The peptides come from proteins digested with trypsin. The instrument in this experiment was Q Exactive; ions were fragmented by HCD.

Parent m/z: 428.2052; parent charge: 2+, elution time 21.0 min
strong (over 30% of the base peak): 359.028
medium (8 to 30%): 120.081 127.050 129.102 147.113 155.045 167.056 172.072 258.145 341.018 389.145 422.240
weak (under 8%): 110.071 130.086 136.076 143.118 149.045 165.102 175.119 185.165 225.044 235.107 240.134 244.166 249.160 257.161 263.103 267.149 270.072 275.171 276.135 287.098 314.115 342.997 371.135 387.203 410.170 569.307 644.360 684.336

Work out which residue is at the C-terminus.
Residue: lysine (K).

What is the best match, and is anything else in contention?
{"GNDFFQK": "high, 99%"}

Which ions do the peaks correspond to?
y1 = 147.113, y2 = 275.171, y3 = 422.240, y4 = 569.307, y5 = 684.336, b2 = 172.072, b3 = 287.098, y1-H2O = 129.102, y1-NH3 = 130.086, y2-H2O = 257.161, y2-NH3 = 258.145, b2-NH3 = 155.045, b3-NH3 = 270.072, int(DFF) = 410.170, immonium F = 120.081

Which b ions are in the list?
b2 and b3.

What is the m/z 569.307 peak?
Ion y4 is the peak at m/z 569.307: the last 4 residues (FFQK), charge 1+.

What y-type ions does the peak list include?
y1, y2, y3, y4 and y5.